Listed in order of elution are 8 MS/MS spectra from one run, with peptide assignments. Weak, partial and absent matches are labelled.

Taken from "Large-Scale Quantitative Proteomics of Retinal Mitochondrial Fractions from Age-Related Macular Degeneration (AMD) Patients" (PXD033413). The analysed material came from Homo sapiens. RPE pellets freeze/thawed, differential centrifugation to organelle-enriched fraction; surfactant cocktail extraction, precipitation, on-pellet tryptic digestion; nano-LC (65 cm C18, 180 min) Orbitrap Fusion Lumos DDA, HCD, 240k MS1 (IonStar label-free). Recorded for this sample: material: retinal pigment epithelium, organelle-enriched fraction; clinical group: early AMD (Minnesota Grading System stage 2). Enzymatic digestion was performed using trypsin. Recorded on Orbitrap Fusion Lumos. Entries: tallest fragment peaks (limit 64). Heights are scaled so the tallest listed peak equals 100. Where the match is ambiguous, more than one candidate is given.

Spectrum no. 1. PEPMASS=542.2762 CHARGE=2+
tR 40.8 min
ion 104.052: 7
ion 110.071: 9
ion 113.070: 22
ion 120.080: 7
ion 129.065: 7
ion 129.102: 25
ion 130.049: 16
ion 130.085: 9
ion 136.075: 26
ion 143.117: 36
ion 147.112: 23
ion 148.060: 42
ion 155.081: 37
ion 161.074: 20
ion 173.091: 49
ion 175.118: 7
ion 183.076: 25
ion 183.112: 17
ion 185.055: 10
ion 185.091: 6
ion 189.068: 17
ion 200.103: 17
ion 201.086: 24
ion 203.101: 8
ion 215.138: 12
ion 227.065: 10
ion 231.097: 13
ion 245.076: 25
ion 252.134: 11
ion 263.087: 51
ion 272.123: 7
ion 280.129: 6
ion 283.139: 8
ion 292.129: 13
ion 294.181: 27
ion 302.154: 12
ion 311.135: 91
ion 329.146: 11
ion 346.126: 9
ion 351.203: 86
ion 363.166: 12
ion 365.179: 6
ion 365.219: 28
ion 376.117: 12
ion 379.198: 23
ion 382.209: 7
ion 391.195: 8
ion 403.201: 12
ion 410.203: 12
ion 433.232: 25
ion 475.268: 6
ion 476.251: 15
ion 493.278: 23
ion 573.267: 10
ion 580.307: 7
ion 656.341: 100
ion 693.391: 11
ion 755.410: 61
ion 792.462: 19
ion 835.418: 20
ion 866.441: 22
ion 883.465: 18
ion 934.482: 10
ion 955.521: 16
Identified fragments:
147.112 y(1) +K
294.181 y(2) +F
365.219 y(3) +A
493.278 y(4) +Q
656.341 y(5) +Y
755.410 y(6) +V
883.465 y(7) +Q
201.086 b(2) +EA
329.146 b(3) +Q
129.102 y(1)-H2O
130.085 y(1)-NH3
475.268 y(4)-H2O
476.251 y(4)-NH3
866.441 y(7)-NH3
183.076 b(2)-H2O
311.135 b(3)-H2O
410.203 b(4)-H2O
573.267 b(5)-H2O
173.091 a(2)
200.103 int AQ
292.129 int YQ
363.166 int YQA
391.195 int QVY
120.080 imm(F)
136.075 imm(Y)
Best match: EAQVYQAFK, probability 0.99
Calculated monoisotopic mass: 1082.5397 Da | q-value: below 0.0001 | Taxon: Homo sapiens

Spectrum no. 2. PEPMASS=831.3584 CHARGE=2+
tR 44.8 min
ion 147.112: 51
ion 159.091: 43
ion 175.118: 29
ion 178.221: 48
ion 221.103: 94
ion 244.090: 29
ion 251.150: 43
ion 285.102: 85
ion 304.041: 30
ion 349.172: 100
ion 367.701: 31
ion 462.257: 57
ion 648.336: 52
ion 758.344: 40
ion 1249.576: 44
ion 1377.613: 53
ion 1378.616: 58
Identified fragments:
147.112 y(1) +K
349.172 y(3) +SD
462.257 y(4) +I
648.336 y(5) +W
1377.613 y(11)
285.102 b(2) +M[Oxidation]H
221.103 b(2)-CH4SO
159.091 imm(W)
1378.616 y(11) M+1
Best match: M[Oxidation]HEDINEEWISDK, probability 0.90
Calculated monoisotopic mass: 1660.7039 Da | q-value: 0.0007 | Taxon: Homo sapiens

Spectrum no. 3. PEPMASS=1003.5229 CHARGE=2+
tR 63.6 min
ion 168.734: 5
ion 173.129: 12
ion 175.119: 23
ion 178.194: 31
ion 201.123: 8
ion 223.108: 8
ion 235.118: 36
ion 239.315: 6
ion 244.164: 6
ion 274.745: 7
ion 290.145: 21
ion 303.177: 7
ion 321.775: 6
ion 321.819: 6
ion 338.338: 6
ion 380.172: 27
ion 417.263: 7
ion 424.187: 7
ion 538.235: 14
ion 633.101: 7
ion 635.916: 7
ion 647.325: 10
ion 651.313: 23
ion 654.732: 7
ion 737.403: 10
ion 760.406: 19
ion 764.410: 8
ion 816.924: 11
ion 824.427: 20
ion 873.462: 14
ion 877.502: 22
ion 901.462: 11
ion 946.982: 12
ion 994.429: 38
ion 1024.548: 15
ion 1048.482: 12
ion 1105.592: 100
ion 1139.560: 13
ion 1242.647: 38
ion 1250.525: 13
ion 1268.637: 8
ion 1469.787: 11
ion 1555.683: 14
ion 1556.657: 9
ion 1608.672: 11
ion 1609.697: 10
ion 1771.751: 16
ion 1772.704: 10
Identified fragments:
175.119 y(1) +R
303.177 y(2) +Q
877.502 y(7)
1105.592 y(9) +PM
1242.647 y(10) +H
1469.787 y(12) +NI
816.924 y(13)^2+ +Y
946.982 y(15)^2+ +PY
651.313 b(5)
901.462 b(7) +IH
873.462 a(7)
424.187 int PYY
Best match: IPYYNIHPMPVHLQQR, probability 0.99
Calculated monoisotopic mass: 2005.0356 Da | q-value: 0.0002 | Taxon: Homo sapiens

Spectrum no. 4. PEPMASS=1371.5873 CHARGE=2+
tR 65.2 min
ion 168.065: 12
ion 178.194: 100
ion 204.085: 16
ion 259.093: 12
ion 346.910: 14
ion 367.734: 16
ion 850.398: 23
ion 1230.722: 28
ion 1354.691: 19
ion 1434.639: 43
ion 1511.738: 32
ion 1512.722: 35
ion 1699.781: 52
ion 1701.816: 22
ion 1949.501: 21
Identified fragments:
1434.639 y(13)
1699.781 y(16) +PPA
850.398 y(16)^2+
259.093 b(2) +EE
Best match: EEEEEAYYPPAPPPYSETDSQASR, probability 0.60

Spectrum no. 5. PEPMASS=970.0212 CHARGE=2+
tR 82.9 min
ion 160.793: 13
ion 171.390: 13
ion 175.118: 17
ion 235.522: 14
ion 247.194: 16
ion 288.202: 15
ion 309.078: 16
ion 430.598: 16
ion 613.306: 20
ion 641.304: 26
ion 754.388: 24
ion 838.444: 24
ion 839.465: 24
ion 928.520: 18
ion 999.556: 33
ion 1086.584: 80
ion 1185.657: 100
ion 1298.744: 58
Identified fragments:
175.118 y(1) +R
288.202 y(2) +L
928.520 y(9)
999.556 y(10) +A
1086.584 y(11) +S
1185.657 y(12) +V
1298.744 y(13) +L
641.304 b(5)
754.388 b(6) +L
613.306 a(5)
Best match: LFNEHLVSASSNPALALR, probability 0.90
Calculated monoisotopic mass: 1938.0323 Da | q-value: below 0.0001 | Taxon: Homo sapiens

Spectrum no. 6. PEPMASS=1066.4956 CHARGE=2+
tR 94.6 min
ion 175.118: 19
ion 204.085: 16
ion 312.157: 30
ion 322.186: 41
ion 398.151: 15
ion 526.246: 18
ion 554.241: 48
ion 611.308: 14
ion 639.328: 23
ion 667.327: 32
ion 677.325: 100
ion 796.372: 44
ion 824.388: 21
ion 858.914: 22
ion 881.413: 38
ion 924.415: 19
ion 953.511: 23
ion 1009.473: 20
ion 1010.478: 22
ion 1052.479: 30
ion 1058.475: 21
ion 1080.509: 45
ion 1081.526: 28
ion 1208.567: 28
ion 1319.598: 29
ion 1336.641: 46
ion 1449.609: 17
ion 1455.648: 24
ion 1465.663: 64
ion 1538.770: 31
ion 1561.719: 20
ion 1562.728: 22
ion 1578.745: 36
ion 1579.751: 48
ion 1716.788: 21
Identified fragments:
175.118 y(1) +R
322.186 y(2) +F
677.325 y(5) +PEE
824.388 y(6) +F
881.413 y(7) +G
1009.473 y(8) +Q
1080.509 y(9) +A
1208.567 y(10) +Q
1336.641 y(11) +Q
1465.663 y(12) +E
1578.745 y(13) +L
554.241 b(5)
667.327 b(6) +L
796.372 b(7) +E
924.415 b(8) +Q
1052.479 b(9) +Q
1455.648 b(13)
1319.598 y(11)-NH3
1561.719 y(13)-NH3
526.246 a(5)
639.328 a(6)
398.151 int MEH
1010.478 y(8) M+1
1562.728 y(13)-NH3 M+1
1579.751 y(13) M+1
Best match: GVMEHLEQQAQGFPEEFR, probability 0.99
Calculated monoisotopic mass: 2130.9793 Da | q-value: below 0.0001 | Taxon: Homo sapiens

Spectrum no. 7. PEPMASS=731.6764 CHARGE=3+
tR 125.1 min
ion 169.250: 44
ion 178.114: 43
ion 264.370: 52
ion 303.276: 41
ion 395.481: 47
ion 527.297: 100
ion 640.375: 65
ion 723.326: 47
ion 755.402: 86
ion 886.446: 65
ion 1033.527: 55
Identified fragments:
527.297 y(5)
640.375 y(6) +L
755.402 y(7) +D
886.446 y(8) +M
1033.527 y(9) +F
Best match: SPYSPAEEDALFMDLPTGPR, probability 0.90
Calculated monoisotopic mass: 2192.0096 Da | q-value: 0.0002 | Taxon: Homo sapiens

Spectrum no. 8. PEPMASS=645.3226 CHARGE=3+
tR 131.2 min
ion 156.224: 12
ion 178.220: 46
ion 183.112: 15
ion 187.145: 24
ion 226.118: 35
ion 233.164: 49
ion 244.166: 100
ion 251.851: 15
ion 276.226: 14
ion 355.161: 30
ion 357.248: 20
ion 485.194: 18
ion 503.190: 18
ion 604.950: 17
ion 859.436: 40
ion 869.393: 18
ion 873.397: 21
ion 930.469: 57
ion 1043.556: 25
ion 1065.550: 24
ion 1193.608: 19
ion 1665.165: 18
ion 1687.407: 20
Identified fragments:
244.166 y(2) +PK
357.248 y(3) +L
859.436 y(7)
930.469 y(8) +A
1043.556 y(9) +L
873.397 b(8)-H2O
233.164 a(2)
503.190 int DC[Carbamidomethyl]NL
Best match: FLDGDELTLADC[Carbamidomethyl]NLLPK, probability 0.90
Calculated monoisotopic mass: 1932.9503 Da | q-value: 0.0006